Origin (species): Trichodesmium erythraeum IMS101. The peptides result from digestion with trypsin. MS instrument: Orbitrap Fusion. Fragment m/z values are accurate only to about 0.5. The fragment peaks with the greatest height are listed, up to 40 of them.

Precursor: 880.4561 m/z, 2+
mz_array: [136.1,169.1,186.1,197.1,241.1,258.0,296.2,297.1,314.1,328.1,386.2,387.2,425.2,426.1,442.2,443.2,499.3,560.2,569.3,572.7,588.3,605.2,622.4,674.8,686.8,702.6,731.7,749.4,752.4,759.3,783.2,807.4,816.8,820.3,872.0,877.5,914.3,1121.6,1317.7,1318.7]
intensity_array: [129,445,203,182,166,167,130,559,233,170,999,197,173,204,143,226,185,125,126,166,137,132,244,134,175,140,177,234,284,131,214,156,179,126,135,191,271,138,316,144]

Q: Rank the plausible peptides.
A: {"QGQEPVMIQSYLPAAK": "99%"}

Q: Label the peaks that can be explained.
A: 386.2 (y4), 499.3 (y5), 749.4 (y7), 877.5 (y8), 1121.6 (y10), 1317.7 (y12), 186.1 (b2), 314.1 (b3), 443.2 (b4), 169.1 (b2-NH3), 296.2 (b3-H2O), 297.1 (b3-NH3), 425.2 (b4-H2O), 426.1 (b4-NH3), 622.4 (b6-NH3), 752.4 (b7-H2O), 136.1 (imm. Y), 387.2 (y4 iso1), 1318.7 (y12 iso1)

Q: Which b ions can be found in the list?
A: b2, b3 and b4.

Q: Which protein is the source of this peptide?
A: Glutathione synthetase (gshB, Q10X16), residues 198 to 213.